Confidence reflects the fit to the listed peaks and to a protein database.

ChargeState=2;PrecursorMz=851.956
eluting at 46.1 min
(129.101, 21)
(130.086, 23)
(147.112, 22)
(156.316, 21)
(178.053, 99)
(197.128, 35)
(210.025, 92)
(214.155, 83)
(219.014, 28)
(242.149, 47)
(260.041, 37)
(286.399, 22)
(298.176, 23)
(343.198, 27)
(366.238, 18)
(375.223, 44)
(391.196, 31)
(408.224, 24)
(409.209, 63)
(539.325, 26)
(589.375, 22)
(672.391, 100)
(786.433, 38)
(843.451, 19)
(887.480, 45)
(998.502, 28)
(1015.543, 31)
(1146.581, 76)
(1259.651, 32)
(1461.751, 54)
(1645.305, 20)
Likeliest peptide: QITTLMQTNPSIVEK (very strong)
Share of listed intensity explained: 59%
Backbone bonds with an ion: 10 of 14
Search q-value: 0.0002
Precursor neutral mass: 1701.897 Da
Fragment ions: 129.101 y1-H2O; 130.086 y1-NH3; 147.112 y1; 214.155 a2; 242.149 b2; 298.176 PSI internal; 343.198 b3; 375.223 y3; 539.325 b5-H2O; 672.391 y6; 786.433 y7; 843.451 p-NH3++; 887.480 y8; 998.502 y9-NH3; 1015.543 y9; 1146.581 y10; 1259.651 y11; 1461.751 y13

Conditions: The peptides come from proteins digested with trypsin. Peptides were fragmented with HCD and the spectra were recorded on Q Exactive.